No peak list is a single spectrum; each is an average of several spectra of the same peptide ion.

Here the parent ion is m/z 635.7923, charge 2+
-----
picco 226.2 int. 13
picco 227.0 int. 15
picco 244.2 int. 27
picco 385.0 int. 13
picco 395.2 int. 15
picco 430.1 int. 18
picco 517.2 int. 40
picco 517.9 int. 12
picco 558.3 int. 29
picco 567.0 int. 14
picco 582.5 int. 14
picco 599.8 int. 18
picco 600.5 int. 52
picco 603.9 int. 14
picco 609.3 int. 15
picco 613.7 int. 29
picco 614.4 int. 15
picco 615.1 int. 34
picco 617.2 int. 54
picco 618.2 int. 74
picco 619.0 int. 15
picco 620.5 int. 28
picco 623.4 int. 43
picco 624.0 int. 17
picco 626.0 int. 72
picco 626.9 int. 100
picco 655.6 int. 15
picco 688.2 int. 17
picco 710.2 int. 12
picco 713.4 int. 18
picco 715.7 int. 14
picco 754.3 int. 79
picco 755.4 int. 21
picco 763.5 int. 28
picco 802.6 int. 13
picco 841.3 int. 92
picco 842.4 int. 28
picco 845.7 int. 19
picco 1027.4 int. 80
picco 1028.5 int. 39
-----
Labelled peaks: {"226.2": "b(2)-H2O+", "227.0": "b(2)-NH3+", "244.2": "b(2)+", "395.2": "y(3)+", "430.1": "b(3)+", "517.2": "b(4)+", "558.3": "y(4)+", "614.4": "b(5)+", "626.9": "precursor-H2O++", "713.4": "b(6)+", "754.3": "y(6)+", "755.4": "y(6)+ iso1", "841.3": "y(7)+", "842.4": "y(7)+ iso1", "1027.4": "y(8)+", "1028.5": "y(8)+ iso1"}
Candidates, best first:
1. DQWSPVYTM(ox)K | 0.99
PTMs: oxidation on M9
Monoisotopic mass: 1269.5700 Da
Organism: Schizosaccharomyces pombe
Order not fixed by the main ion series: D1-Q2, T8-K10

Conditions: The specimen is from Schizosaccharomyces pombe. Fragmentation by CID. MS2 resolution: low (0.5 m/z tolerance).